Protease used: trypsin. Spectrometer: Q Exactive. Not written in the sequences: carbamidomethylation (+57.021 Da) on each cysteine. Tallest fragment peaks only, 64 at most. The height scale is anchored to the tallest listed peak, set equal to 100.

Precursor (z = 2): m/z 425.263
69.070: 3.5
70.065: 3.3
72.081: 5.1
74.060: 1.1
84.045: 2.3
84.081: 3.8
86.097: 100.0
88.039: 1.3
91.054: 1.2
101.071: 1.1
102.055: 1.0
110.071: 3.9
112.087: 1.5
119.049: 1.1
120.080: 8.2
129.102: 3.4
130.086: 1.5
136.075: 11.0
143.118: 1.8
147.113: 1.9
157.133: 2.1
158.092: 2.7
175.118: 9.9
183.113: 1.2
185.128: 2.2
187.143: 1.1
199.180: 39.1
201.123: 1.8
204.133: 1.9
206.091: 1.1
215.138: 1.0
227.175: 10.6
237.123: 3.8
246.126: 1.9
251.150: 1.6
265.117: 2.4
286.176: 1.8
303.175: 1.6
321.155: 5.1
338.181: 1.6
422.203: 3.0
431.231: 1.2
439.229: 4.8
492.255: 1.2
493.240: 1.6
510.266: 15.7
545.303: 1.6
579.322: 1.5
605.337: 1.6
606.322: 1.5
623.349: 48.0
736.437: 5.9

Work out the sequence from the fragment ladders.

The neutral mass calculated from the precursor m/z 425.263 and charge 2+ is 848.511 Da.

y ladder from the C-terminus, baseline water + proton = 19.018:
y1 175.118: +156.100 = R
y2 338.181: +163.063 = Y
y3 439.229: +101.048 = T
y4 510.266: +71.037 = A
y5 623.349: +113.083 = L/I
y6 736.437: +113.088 = L/I
Whole peptide (MH+) minus the last y ion: 113.08 = L/I

The assignment is IILATYR, and calculation gives its mass as 848.512 Da. Note that the steps do not separate L from I.

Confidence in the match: 0.99
Explained peaks:
ion	m/z
Imm-T	74.060
Imm-L/I	86.097
Imm-R-NH3	112.087
Imm-Y	136.075
internal-LA-CO	157.133
y1-NH3	158.092
y1	175.118
internal-LA	185.128
a2	199.180
b2	227.175
internal-TY-CO	237.123
internal-TY	265.117
internal-LAT	286.176
y5-H2O^2	303.175
y2-NH3	321.155
y2	338.181
y3-NH3	422.203
y3	439.229
y4-H2O	492.255
y4-NH3	493.240
y4	510.266
y5-H2O	605.337
y5-NH3	606.322
y5	623.349
y6	736.437